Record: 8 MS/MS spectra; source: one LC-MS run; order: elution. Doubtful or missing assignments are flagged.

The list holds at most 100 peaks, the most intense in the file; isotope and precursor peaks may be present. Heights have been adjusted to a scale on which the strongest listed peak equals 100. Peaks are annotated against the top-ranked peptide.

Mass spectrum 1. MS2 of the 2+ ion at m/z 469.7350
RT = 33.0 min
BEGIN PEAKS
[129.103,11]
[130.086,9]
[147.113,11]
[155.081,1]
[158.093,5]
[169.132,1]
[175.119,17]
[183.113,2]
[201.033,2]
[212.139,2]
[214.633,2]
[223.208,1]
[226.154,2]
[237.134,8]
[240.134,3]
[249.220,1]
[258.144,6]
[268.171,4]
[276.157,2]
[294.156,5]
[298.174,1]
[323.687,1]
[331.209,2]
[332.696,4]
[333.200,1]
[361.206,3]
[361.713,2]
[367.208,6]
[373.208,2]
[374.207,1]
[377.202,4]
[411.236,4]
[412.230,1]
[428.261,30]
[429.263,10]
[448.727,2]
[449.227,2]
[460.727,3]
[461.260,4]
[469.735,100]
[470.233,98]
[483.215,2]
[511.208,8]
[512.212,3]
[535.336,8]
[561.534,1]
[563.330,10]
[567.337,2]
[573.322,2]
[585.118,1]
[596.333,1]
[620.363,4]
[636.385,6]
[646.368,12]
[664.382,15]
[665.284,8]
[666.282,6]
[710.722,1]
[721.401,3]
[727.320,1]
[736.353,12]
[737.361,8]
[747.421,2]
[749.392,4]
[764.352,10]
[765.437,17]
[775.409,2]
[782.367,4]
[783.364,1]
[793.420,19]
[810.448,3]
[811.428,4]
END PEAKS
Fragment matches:
  175.119 y1 +R
  331.209 y3 +GV
  428.261 y4 +P
  214.633 y4++
  201.033 b2 +C(pyrocam)G
  511.208 b5 +GPR
  665.284 b7 +PG
  764.352 b8 +V
  158.093 y1-NH3
  411.236 y4-NH3
  567.337 y5-NH3
  332.696 y6-NH3++
  361.206 y7-NH3++
  483.215 a5
  736.353 a8
  460.727 precursor-H2O++
  469.735 precursor++
  333.200 y6-NH3++ M+1
  429.263 y4 M+1
  470.233 precursor++ M+1
  512.212 b5 M+1
  666.282 b7 M+1
  737.361 a8 M+1
Possible peptides:
1. C(pyrocam)GGPRPGVR 70%
2. something else 30%
Measured neutral mass: 937.455 Da

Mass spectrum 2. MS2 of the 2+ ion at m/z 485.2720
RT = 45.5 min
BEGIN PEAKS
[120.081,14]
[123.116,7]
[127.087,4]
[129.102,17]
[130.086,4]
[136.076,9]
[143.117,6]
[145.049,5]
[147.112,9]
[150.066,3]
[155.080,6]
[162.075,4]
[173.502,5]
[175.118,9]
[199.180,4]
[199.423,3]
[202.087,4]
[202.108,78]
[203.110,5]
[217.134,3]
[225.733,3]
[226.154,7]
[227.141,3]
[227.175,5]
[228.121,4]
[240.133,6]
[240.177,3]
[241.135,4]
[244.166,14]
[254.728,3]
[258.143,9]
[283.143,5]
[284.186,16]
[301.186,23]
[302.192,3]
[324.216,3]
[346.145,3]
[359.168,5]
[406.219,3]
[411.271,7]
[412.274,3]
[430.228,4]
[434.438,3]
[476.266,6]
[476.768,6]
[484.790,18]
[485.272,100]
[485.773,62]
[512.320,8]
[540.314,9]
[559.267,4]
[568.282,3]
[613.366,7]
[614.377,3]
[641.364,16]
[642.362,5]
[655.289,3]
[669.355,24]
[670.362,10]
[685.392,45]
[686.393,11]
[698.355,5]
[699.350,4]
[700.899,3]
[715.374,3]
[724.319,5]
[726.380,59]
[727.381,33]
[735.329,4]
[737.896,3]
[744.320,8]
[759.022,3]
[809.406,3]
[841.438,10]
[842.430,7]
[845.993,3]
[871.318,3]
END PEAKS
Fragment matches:
  147.112 y1 +K
  244.166 y2 +P
  301.186 y3 +G
  430.228 y4 +E
  559.267 y5 +E
  715.374 y6 +R
  411.271 b3 +(fo)-ILR
  540.314 b4 +E
  669.355 b5 +E
  726.380 b6 +G
  129.102 y1-H2O
  130.086 y1-NH3
  226.154 y2-H2O
  227.141 y2-NH3
  698.355 y6-NH3
  406.219 y7-NH3++
  227.175 a2
  512.320 a4
  641.364 a5
  476.266 precursor-H2O++
  485.272 precursor++
  302.192 y3 M+1
  412.274 b3 M+1
  476.768 precursor-H2O++ M+1
  485.773 precursor++ M+1
  642.362 a5 M+1
  670.362 b5 M+1
  727.381 b6 M+1
Possible peptides:
1. (fo)-ILREEGPK 85%
2. something else 15%
Matched intensity: 55%
Measured neutral mass: 968.529 Da

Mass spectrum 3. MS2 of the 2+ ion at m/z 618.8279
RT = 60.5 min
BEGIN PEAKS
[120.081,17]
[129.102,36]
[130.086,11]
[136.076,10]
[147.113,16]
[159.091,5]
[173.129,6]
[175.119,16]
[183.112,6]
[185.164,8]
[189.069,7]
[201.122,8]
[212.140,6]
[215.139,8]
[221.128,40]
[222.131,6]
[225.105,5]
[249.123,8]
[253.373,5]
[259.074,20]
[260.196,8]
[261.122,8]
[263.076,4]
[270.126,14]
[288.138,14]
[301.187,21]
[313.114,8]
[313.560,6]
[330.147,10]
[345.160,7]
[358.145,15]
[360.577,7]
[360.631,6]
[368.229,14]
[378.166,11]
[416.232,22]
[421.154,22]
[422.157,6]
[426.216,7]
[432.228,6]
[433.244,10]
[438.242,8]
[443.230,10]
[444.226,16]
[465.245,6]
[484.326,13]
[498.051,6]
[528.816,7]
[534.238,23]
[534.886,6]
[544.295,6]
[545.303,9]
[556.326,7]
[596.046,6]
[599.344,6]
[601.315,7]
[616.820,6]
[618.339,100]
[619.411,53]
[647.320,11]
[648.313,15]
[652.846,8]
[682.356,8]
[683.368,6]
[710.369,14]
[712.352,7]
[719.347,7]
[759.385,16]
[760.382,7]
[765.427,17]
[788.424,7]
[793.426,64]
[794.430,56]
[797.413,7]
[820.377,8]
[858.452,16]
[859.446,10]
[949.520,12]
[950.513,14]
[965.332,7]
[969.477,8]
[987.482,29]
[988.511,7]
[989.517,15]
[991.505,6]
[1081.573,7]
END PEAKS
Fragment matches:
  147.113 y1 +K
  260.196 y2 +I
  793.426 y6
  949.520 y8 +GV
  288.138 b2 +(fo)-KM
  345.160 b3 +G
  444.226 b4 +V
  130.086 y1-NH3
  438.242 y7-NH3++
  270.126 b2-H2O
  426.216 b4-H2O
  129.102 a1
  416.232 a4
  421.154 int PYC(cam)
  534.238 int PYC(cam)I
  647.320 int PYC(cam)II
  136.076 immonium Y
  422.157 int PYC(cam) M+1
  794.430 y6 M+1
Possible peptides:
1. (fo)-KMGVPYC(cam)IIK 45%
2. K(fo)MGVPYC(cam)IIK 15%
3. something else 40%
Measured neutral mass: 1235.641 Da

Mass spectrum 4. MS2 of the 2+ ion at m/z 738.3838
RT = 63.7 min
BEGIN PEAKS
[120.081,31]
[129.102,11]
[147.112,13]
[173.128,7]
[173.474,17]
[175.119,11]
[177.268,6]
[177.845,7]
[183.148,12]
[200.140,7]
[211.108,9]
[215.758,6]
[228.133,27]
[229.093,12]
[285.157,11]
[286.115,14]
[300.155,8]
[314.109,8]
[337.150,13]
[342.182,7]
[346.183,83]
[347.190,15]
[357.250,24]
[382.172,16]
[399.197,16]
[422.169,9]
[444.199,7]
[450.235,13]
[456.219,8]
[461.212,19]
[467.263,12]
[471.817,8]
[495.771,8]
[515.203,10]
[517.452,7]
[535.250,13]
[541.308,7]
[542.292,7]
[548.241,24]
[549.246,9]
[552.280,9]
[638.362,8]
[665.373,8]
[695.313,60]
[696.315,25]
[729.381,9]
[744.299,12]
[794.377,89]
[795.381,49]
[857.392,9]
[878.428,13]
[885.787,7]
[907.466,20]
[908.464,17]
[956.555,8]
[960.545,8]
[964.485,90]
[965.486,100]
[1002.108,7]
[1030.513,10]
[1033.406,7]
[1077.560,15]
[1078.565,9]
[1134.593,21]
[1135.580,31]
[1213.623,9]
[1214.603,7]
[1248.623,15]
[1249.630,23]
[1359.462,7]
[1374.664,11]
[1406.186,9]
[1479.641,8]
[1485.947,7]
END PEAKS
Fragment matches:
  175.119 y1 +R
  346.183 y3 +GN
  461.212 y4 +N(deam)
  548.241 y5 +S
  695.313 y6 +F
  794.377 y7 +V
  907.466 y8 +I
  964.485 y9 +G
  1077.560 y10 +L
  1134.593 y11 +G
  1248.623 y12 +N
  228.133 b2 +IN
  342.182 b3 +N
  399.197 b4 +G
  211.108 b2-NH3
  382.172 b4-NH3
  552.280 b6-NH3
  665.373 b7-NH3
  200.140 a2
  729.381 precursor-H2O++
  229.093 int NN
  285.157 int NGL
  286.115 int NNG
  120.081 immonium F
  347.190 y3 M+1
  549.246 y5 M+1
  696.315 y6 M+1
  795.381 y7 M+1
  908.464 y8 M+1
  965.486 y9 M+1
  1078.565 y10 M+1
Possible peptides:
1. INNGLGIVFSN(deam)GNR 98%
Matched intensity: 65%
Measured neutral mass: 1474.753 Da

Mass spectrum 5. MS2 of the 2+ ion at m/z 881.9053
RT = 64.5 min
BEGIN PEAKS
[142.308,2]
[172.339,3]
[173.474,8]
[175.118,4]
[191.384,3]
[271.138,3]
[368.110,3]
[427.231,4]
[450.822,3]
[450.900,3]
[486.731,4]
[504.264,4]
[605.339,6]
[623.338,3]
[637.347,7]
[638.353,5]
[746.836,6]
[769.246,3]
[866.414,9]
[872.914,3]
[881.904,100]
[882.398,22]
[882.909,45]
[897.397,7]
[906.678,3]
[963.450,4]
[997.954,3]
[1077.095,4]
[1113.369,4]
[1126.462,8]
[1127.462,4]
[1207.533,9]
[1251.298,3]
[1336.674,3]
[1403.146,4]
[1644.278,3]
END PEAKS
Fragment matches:
  175.118 y1 +R
  637.347 y4 +YLW
  866.414 y6 +ND
  1207.533 y9 +PED
  746.836 y11++ +RE
  427.231 b3 +(fo)-IER
  897.397 b7
  1126.462 b9 +ND
  872.914 precursor-H2O++
  881.904 precursor++
  638.353 y4 M+1
  1127.462 b9 M+1
Possible peptides:
1. (fo)-IEREPEDNDYLWR 80%
2. something else 20%
Measured neutral mass: 1761.796 Da

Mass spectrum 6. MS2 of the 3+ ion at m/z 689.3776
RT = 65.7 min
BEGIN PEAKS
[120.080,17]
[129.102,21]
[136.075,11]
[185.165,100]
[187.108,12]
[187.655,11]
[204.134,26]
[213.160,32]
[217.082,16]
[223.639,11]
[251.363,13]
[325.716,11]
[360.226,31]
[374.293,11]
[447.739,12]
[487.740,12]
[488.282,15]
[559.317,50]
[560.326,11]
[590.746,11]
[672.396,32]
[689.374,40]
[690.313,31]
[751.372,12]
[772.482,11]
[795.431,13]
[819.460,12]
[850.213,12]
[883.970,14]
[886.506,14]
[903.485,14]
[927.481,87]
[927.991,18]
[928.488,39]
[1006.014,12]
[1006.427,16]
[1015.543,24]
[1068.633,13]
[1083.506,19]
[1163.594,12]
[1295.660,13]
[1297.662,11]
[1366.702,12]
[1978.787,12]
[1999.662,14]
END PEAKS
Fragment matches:
  204.134 y2 +GK
  360.226 y4 +GV
  488.282 y5 +Q
  559.317 y6 +A
  672.396 y7 +I
  886.506 y9 +DV
  1015.543 y10 +E
  819.460 y16++
  883.970 y17++ +E
  927.481 y18++ +S
  213.160 b2 +VI
  1295.660 b12
  129.102 y1-H2O
  187.108 y2-NH3
  1163.594 b11-NH3
  185.165 a2
  689.374 precursor+++
  217.082 int SE
  927.991 y18++ M+1
  928.488 y18++ M+2
Possible peptides:
1. VISELN(-nh3)GKNIEDVIAQGVGK 35%
2. VISELNGKN(-nh3)IEDVIAQGVGK 35%
3. something else 30%
Measured neutral mass: 2065.111 Da

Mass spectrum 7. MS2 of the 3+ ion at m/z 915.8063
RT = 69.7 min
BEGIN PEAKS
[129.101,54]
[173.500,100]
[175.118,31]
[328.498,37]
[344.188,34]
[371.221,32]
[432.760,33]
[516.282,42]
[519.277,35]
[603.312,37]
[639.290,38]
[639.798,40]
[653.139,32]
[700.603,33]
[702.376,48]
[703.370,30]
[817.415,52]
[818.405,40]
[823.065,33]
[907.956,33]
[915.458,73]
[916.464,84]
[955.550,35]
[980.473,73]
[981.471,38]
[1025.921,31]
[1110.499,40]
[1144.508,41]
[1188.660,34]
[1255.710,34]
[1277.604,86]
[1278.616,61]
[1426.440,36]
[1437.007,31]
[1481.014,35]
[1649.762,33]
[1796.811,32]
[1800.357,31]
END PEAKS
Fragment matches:
  175.118 y1 +R
  516.282 y4 +PE(me)T
  603.312 y5 +S
  702.376 y6 +V
  817.415 y7 +D
  980.473 y8 +Y
  1277.604 y11 +PAE
  371.221 b7++
  955.550 b9 +TL
  981.471 y8 M+1
  1278.616 y11 M+1
Possible peptides:
1. YKPAPLATLPSTLDPAEYDVSPE(me)TR 40%
2. something else 60%
Measured neutral mass: 2744.397 Da

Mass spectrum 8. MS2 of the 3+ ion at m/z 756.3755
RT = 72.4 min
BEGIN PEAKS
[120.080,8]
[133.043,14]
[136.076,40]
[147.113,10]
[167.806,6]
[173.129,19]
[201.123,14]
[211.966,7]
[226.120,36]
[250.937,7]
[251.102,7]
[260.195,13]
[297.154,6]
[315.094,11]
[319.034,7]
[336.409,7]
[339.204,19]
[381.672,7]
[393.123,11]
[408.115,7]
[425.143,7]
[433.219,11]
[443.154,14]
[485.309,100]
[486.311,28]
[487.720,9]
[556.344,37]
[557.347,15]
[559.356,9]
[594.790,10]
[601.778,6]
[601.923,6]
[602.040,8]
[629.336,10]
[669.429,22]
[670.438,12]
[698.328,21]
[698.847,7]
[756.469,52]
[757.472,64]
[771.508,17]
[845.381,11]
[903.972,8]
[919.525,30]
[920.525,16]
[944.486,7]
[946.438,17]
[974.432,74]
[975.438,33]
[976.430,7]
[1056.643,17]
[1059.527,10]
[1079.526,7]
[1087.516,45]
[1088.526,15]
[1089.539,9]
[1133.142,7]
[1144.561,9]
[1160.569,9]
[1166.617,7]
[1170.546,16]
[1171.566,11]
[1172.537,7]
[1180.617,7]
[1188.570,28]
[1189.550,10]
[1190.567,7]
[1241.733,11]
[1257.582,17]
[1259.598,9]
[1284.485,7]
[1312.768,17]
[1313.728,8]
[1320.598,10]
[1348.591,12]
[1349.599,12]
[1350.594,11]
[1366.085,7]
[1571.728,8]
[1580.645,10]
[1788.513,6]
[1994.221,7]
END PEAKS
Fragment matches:
  147.113 y1 +K
  260.195 y2 +I
  485.309 y4 +PQ
  556.344 y5 +A
  669.429 y6 +L
  919.525 y8 +YS
  1180.617 y10 +TC(cam)
  315.094 b3 +(fo)-GND
  443.154 b4 +Q
  698.328 b6 +VR
  845.381 b7 +F
  974.432 b8 +E
  487.720 b8++
  1087.516 b9 +L
  1188.570 b10 +T
  594.790 b10++
  1348.591 b11 +C(cam)
  903.972 y15-H2O++
  425.143 b4-H2O
  1170.546 b10-H2O
  946.438 a8
  1059.527 a9
  1160.569 a10
  1320.598 a11
  173.129 int SL-CO
  201.123 int SL
  226.120 int PQ
  251.102 int YS
  297.154 int APQ
  339.204 int PQI
  433.219 int RFE
  120.080 immonium F
  133.043 immonium C(cam)
  136.076 immonium Y
  486.311 y4 M+1
  557.347 y5 M+1
  670.438 y6 M+1
  920.525 y8 M+1
  975.438 b8 M+1
  1088.526 b9 M+1
  1089.539 b9 M+2
  1349.599 b11 M+1
  1350.594 b11 M+2
Possible peptides:
1. (fo)-GNDQVRFELTC(cam)YSLAPQIK 85%
2. something else 15%
Matched intensity: 66%
Measured neutral mass: 2266.105 Da

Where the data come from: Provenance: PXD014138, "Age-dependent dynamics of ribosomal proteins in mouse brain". Sampled organism(s): Mus musculus. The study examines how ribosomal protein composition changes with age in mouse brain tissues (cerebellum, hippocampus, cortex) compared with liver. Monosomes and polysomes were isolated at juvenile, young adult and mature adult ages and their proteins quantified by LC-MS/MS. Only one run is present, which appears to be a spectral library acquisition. Recorded for this sample: strain: CD-1 IGS. Peptides were generated by digestion with trypsin. The instrument used was Orbitrap Fusion.